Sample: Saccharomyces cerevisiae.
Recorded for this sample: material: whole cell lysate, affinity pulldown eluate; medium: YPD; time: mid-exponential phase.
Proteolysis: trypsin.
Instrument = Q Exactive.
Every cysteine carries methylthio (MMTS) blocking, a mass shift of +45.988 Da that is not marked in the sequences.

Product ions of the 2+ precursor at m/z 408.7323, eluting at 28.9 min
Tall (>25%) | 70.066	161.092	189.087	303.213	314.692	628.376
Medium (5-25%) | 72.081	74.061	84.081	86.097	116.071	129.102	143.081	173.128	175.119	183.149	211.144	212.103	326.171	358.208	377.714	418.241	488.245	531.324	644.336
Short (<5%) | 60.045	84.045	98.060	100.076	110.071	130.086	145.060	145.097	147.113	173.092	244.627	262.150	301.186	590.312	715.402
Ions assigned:
175.119 → y(1)
303.213 → y(2)
418.241 → y(3)
531.324 → y(4)
628.376 → y(5)
314.692 → y(5)^2+
715.402 → y(6)
358.208 → y(6)^2+
189.087 → b(2)
74.061 → a(1)
161.092 → a(2)
183.149 → int PL-28
211.144 → int PL
326.171 → int PLD
60.045 → S immonium
70.066 → P immonium
84.081 → K-17 immonium
86.097 → L/I immonium
Best match: TSPLDKR
Chance of being right: 0.99
Chemical formula: C34H61N11O12
Theoretical neutral mass: 815.4501 Da
Matched intensity: 76%
Bond coverage: 6 of 6
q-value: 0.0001
Protein match: Acetyl-CoA carboxylase (ACC1, Q00955)
Organism: Saccharomyces cerevisiae
Precursor neutral mass: 815.450 Da
Stretches of unproven order: none